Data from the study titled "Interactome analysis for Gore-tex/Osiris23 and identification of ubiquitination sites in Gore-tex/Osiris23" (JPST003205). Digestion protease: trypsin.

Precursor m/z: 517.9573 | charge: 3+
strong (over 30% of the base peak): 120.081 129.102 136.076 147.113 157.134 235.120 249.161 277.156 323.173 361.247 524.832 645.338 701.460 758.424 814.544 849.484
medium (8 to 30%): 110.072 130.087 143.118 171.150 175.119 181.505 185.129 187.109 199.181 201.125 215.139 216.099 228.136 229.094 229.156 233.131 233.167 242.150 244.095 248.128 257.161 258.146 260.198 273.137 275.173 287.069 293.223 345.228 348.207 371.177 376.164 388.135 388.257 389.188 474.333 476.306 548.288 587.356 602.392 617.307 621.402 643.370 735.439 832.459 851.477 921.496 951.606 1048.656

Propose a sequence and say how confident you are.
  NEM(ox)IPHIVTLLQK [99%]

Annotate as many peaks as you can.
110.072 immonium H; 129.102 y1-18; 130.087 y1-17; 147.113 y1; 216.099 a2; 244.095 b2; 257.161 y2-18; 258.146 y2-17; 275.173 y2; 348.207 IPH internal; 388.257 y3; 476.306 y8(2+); 524.832 y9(2+); 602.392 y5; 701.460 y6; 814.544 y7; 951.606 y8; 1048.656 y9
Probable co-eluting peptide: ALNNFITLK (2+, m/z 517.31): 185.129 b2; 260.198 y2; 361.247 y3; 474.333 y4; 621.402 y5; 849.484 y7